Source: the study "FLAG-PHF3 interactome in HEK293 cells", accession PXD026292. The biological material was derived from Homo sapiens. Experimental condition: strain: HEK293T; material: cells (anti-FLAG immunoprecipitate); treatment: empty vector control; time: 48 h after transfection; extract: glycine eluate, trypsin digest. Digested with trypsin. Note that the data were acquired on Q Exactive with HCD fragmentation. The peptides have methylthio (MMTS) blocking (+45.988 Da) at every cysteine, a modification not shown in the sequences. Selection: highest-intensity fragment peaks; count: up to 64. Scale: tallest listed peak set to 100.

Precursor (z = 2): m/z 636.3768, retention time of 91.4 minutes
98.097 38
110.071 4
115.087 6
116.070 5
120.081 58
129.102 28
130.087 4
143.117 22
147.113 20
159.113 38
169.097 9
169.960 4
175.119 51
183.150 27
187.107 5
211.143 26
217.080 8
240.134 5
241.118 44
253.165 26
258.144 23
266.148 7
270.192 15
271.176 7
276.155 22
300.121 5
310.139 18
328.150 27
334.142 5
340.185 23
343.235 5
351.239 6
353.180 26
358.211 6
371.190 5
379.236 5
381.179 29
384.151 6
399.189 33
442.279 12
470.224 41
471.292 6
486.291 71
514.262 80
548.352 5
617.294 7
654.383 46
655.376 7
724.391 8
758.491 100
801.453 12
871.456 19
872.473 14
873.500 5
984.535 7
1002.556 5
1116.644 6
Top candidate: IREDPLFIIR - 99%
Elemental formula: C59H98N16O15
Share of listed intensity explained: 35%
Bonds covered: 7 of 9
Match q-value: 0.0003
Organism: Homo sapiens
Measured neutral mass: 1270.739 Da
Order not fixed by the main ion series: I1-R2, P5-L6
Peak labels: 758.49: y6; 514.26: b4; 120.08: imm. F; 175.12: y1; 253.17: b2-NH3; 871.46: b7; 270.19: b2; 724.39: b6; 271.18: y2-NH3; 984.54: b8; 358.21: PLF internal; 471.29: PLFI internal; 1002.56: y8; 873.50: y7; 548.35: y4